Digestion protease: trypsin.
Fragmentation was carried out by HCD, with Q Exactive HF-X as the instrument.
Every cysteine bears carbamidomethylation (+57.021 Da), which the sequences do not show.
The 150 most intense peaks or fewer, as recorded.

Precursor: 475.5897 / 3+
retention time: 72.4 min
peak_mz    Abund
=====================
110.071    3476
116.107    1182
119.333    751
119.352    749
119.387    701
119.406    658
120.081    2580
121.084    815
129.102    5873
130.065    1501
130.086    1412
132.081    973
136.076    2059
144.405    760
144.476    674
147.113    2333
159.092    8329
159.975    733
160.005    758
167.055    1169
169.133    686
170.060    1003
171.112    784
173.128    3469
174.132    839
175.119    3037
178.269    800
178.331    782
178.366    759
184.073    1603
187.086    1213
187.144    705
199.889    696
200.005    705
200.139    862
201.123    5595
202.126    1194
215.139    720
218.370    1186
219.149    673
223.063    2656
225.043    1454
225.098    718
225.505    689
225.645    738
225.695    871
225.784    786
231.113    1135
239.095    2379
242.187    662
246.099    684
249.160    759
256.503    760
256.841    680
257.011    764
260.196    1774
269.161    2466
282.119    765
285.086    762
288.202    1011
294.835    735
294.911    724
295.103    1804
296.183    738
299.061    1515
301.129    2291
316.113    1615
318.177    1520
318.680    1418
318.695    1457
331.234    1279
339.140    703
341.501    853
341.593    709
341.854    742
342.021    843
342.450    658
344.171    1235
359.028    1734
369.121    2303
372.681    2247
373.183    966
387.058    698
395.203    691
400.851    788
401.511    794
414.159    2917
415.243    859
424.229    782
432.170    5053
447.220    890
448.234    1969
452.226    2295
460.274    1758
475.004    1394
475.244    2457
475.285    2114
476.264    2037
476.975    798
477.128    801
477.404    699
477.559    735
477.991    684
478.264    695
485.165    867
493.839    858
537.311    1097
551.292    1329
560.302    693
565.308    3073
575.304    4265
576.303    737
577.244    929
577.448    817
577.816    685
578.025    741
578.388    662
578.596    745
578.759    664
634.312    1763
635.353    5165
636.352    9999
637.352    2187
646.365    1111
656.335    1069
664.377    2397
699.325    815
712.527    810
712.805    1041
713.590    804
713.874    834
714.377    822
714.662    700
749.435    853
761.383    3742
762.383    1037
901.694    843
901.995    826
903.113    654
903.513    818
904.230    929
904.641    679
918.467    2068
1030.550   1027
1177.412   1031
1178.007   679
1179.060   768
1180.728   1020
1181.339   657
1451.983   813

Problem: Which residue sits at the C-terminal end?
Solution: Lysine, symbol K.

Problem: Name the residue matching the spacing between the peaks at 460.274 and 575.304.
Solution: The gap amounts to 115.030; the matching residue is aspartate (D) at residue mass 115.027.

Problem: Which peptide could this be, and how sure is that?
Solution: LGSHGLVWDEALK 99%

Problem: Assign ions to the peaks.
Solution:
159.092 → W immonium
129.102 → y1-H2O
575.304 → y5
761.383 → y6
110.071 → H immonium
565.308 → b6
664.377 → b7
147.113 → y1
452.226 → b5
372.681 → y6-NH3++
260.196 → y2
460.274 → y4
316.113 → int. DEA
130.086 → y1-NH3
331.234 → y3
646.365 → b7-H2O
537.311 → a6
656.335 → y12++
762.383 → y6 iso1
1030.550 → y9
373.183 → y6-NH3++ iso1
171.112 → b2
424.229 → a5
282.119 → int. GSH
576.303 → y5 iso1
339.140 → int. GSHG
478.264 → y8-H2O++
395.203 → b4
242.187 → y2-H2O

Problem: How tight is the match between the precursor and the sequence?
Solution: By calculation the m/z is 475.5893, which means an error of +0.9 ppm.

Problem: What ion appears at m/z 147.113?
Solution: Identity of m/z 147.113: y1 - the last residue (K), charge 1+.

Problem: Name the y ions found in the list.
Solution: y1, y2, y3, y4, y5, y6, y9 and y12.

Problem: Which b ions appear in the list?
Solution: b2, b4, b5, b6 and b7.